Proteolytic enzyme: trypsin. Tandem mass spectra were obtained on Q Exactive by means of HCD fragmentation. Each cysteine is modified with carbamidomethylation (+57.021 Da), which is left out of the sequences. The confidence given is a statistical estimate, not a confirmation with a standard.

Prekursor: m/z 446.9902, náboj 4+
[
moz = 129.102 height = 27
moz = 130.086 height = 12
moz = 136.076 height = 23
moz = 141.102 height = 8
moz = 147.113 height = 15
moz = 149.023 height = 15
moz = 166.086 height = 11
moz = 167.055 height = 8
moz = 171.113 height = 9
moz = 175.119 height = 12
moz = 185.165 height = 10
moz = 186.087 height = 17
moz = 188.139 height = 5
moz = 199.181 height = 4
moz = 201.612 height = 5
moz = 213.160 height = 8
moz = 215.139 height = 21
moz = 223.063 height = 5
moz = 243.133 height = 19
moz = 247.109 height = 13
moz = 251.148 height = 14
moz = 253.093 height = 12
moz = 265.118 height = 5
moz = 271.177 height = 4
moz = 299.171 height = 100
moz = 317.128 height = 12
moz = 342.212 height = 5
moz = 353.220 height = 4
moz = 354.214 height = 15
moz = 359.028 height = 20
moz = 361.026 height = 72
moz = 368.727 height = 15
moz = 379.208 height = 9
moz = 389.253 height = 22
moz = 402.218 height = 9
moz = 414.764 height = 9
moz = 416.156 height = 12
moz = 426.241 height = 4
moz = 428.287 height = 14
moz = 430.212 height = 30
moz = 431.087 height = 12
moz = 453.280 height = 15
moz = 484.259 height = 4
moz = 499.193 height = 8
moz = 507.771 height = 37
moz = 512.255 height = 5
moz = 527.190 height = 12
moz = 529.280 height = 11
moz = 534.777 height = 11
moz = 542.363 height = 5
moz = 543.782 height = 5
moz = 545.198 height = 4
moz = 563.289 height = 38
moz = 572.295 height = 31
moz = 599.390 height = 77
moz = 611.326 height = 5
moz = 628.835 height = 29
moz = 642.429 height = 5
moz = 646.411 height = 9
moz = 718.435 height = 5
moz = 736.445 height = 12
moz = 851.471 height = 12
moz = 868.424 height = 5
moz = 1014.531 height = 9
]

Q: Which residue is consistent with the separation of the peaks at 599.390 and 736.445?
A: Gap 137.055: histidine (H), residue mass 137.059.

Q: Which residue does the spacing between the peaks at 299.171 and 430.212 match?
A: gap=131.041; residue=methionine (M); residue mass=131.040

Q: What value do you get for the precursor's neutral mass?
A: Evaluating 4 × (m/z − 1.00728) gives 1783.932 Da.

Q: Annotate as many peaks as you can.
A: y1 +K 147.113; y2 +K(gg) 389.253; y4 +PL 599.390; y5 +H 736.445; y5^2 368.727; y6 +D 851.471; y6^2 426.241; y7 +Y 1014.531; y7^2 507.771; y8^2 +E 572.295; y9^2 +L 628.835; b2 +LG 171.113; b3 +Q 299.171; b4 +M 430.212; b5 +V 529.280; y1-H2O 129.102; y1-NH3 130.086; y8-H2O^2 563.289; b5-NH3 512.255; a3 271.177; a4 402.218; int. VL-CO 185.165; int. GQ 186.087; int. VL 213.160; int. LE-CO 215.139; int. LE 243.133; int. DH 253.093; int. GQM 317.128; int. YDH 416.156; int. PLK(gg) 453.280; int. EYDH 545.198; immonium Y 136.076

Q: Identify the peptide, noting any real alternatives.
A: LGQMVLEYDHPLK(gg)K, firm